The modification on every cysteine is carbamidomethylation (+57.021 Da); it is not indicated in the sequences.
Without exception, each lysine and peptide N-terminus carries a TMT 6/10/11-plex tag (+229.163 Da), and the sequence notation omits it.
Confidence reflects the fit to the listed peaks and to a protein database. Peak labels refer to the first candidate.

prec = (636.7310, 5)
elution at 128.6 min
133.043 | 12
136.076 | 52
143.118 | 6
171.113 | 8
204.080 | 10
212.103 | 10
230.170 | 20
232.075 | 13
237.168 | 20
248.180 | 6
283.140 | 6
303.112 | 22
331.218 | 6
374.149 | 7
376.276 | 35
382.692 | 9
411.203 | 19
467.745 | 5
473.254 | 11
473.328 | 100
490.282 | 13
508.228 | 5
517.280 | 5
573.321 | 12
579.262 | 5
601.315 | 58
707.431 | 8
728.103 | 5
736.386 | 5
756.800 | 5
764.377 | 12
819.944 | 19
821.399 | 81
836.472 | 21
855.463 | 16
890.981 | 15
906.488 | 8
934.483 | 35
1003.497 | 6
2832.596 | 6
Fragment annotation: y1 +K (376.276) | y2 +P (473.328) | y2^2 (237.168) | y4 +AY (707.431) | y5 +E (836.472) | b3 +EGG (473.254) | b4 +Q (601.315) | b5 +Y (764.377) | b6 +G (821.399) | b7 +L (934.483) | a1 (331.218) | a4 (573.321) | a5 (736.386) | a7 (906.488) | int GL-28 (143.118) | int GL (171.113) | int AC-28 (204.080) | int AC (232.075) | int AAC (303.112) | int AACA (374.149) | Imm-C(cam) (133.043) | Imm-Y (136.076) | tag ion (230.170)
Best match: EGGQYGLVAACAAGGQGHAM(+15.99)IVEAYPK 90%
Precursor error: +7.6 ppm | Share of listed intensity explained: 78% | Protein's organism: Homo sapiens | Measured neutral mass: 3178.619 Da | Residues whose order the peaks leave open: E1-G3, V8-V22, A24-Y25

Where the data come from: The sample material stems from Homo sapiens. Proteins were digested with trypsin. Instrument: Q Exactive; fragmentation: HCD.